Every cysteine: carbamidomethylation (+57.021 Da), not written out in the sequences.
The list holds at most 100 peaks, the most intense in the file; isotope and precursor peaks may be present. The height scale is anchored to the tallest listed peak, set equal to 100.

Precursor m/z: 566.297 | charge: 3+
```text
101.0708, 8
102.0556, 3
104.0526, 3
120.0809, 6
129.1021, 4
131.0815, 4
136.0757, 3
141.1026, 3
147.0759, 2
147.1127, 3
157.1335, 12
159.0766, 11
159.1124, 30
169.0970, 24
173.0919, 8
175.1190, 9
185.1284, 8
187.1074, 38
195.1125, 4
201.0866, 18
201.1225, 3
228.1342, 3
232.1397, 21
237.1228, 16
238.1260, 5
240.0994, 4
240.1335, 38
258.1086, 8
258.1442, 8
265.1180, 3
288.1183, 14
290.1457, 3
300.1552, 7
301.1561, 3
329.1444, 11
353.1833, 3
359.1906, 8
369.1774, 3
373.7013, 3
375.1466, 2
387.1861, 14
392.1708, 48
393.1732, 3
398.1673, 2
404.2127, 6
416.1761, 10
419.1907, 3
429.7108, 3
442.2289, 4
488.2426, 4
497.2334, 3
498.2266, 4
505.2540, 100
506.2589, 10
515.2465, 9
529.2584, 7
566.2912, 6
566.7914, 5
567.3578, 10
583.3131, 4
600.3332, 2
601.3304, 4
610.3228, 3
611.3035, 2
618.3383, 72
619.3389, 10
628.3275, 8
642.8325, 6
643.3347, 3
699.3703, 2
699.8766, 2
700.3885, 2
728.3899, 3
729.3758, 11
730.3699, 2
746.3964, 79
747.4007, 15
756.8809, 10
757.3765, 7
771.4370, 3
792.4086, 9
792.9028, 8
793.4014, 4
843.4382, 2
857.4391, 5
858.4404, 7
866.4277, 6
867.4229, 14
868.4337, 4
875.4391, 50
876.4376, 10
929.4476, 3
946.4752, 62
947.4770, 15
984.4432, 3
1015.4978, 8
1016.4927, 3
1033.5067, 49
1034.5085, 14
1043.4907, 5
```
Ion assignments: 175.1190 y1; 290.1457 y2; 419.1907 y3; 642.8325 y11^2; 699.3703 y12^2; 756.8809 y13^2; 792.4086 y14^2; 185.1284 b2; 300.1552 b3; 601.3304 b6; 583.3131 b6-H2O; 157.1335 a2; 102.0556 imm E; 301.1561 b3 iso1; 643.3347 y11^2 iso1; 699.8766 y12^2 iso1; 757.3765 y13^2 iso1
Possible peptides: {"IADLSTPRPVIDEDR": 0.90}
Calculated monoisotopic mass: 1695.8792 Da; Matched intensity: 8%; Neutral mass: 1695.869 Da
Apparently also in the isolation window: VSAEQILCGR, charge 2, m/z 566.79; its peaks: 187.1074 b2; 232.1397 y2; 258.1442 b3; 387.1861 b4; 392.1708 y3; 505.2540 y4; 515.2465 b5; 618.3383 y5; 628.3275 b6; 746.3964 y6; 875.4391 y7; 946.4752 y8; 1033.5067 y9

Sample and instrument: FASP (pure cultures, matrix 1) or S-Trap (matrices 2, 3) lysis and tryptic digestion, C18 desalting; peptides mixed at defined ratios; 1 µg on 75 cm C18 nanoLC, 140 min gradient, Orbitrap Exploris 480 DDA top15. Cleavage enzyme: trypsin. Peptides were fragmented with HCD and the spectra were recorded on Orbitrap Exploris 480.